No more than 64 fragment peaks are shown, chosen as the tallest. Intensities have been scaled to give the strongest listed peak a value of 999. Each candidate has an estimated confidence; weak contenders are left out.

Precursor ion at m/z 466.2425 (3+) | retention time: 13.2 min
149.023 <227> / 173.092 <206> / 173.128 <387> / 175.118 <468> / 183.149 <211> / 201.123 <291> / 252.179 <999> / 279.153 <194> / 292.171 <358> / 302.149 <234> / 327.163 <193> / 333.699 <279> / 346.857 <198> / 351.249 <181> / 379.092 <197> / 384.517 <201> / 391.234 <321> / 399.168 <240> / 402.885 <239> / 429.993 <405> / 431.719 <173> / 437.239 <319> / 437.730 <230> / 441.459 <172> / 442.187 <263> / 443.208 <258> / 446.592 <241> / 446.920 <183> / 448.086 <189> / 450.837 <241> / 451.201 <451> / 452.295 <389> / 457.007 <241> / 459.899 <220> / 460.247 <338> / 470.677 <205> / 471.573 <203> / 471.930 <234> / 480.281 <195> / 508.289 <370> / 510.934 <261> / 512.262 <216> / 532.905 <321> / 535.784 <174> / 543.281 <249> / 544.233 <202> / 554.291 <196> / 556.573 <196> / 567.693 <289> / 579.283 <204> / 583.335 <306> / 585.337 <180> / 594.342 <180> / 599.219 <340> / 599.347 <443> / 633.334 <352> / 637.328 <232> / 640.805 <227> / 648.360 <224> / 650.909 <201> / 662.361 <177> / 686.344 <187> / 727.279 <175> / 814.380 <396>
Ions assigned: nothing assigned
Sequence: no confident match
Measured neutral mass: 1395.706 Da

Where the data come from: Species of origin: Homo sapiens. The study develops proteome birthdating, which barcodes proteins by their time of synthesis with NeuCode isotopic lysine labels, to measure turnover and the age distribution of ubiquitinated proteins in human cells. These two runs are vehicle (DMSO) treated replicates. Recorded for this sample: treatment: vehicle (DMSO). Proteins were proteolysed with trypsin. Precursors were fragmented using HCD; instrument: Orbitrap Fusion Lumos.